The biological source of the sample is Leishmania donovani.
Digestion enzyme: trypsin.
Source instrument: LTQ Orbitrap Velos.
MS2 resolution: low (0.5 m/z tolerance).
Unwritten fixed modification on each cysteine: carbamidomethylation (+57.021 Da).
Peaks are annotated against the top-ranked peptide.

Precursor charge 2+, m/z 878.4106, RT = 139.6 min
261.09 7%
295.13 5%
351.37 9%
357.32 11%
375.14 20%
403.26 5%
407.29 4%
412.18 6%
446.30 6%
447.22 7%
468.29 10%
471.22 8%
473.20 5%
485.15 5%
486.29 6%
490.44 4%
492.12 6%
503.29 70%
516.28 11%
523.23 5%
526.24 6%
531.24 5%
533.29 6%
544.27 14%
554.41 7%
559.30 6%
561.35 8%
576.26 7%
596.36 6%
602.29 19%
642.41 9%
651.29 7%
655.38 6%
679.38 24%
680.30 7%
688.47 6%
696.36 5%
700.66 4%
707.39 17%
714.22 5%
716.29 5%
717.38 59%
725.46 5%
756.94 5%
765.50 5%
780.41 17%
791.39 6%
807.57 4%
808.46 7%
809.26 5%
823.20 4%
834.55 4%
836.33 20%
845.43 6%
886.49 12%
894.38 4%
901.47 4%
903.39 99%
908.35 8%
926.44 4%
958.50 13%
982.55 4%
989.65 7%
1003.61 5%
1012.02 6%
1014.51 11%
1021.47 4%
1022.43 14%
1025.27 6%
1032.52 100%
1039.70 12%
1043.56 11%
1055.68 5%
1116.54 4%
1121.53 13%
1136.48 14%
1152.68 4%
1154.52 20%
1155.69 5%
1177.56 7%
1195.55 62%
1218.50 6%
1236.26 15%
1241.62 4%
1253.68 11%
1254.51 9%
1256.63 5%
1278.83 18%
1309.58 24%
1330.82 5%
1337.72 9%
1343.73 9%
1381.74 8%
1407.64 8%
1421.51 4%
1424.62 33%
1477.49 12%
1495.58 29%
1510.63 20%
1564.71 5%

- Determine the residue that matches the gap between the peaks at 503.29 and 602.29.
  The difference is 99.00, which corresponds to valine (V), residue mass 99.07.

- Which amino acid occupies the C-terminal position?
  Arginine, symbol R.

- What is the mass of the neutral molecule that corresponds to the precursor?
  M = (m/z − 1.00728) × 2 = 1754.807 Da.

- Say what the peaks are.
  y8 (1032.52); y7 (903.39); y4 (503.29); y9 (1195.55); y6 (717.38); y11 (1424.62); y12 (1495.58); y10 (1309.58); y3 (375.14); b7-NH3 (836.33); b12 (1510.63); b9 (1154.52); y5 (602.29); b6-NH3 (707.39); b9-H2O (1136.48); b8-NH3 (1022.43); b5-NH3 (544.27); y7-NH3 (886.49); b10 (1253.68); y8-H2O (1014.51); b10 M+1 (1254.51); b5 (561.35); y11-NH3 (1407.64); b11 (1381.74); b2 (261.09); y9-H2O (1177.56); b4 (447.22); y10^2+ (655.38); y4-NH3 (486.29); a5 (533.29); a6 (696.36); b13-NH3 (1564.71); b9 M+1 (1155.69); b8-H2O (1021.47)

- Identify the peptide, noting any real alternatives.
  FLADNYEWDVQEAR
Match confidence: secure

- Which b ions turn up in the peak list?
  b2, b4, b5, b9, b10, b11 and b12.

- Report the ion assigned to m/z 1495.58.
  The ion observed at m/z 1495.58 is y12. It represents the last 12 residues (ADNYEWDVQEAR), charge 1+.

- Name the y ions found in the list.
  y3, y4, y5, y6, y7, y8, y9, y10, y11 and y12.

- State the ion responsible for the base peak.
  Ion: y8. m/z: 1032.52. Corresponds to the last 8 residues (EWDVQEAR), charge 1+.